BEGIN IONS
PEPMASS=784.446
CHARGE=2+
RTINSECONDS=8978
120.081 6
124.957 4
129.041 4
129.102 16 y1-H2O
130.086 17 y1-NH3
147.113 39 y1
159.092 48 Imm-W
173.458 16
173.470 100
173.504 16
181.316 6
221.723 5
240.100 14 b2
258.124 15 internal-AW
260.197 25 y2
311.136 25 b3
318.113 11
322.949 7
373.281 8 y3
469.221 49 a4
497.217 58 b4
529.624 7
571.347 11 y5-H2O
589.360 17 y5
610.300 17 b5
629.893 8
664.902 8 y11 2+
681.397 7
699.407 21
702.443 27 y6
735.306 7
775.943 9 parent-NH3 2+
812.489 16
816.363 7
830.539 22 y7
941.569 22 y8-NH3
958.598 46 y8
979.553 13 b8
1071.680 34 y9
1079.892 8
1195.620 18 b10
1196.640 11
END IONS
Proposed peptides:
  (pyro)-QQAWIQKISELIK, 0.99
Matched intensity: 68%
Bonds covered: 10 of 12
Taxon: Homo sapiens

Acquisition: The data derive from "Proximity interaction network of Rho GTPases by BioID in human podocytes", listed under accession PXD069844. This one is from Homo sapiens. The sample: material: immortalized podocytes, streptavidin pulldown; treatment: BioID bait Rac1; genotype: nucleotide-free mutant. Protease for the digest: trypsin. These spectra were measured on Orbitrap Fusion.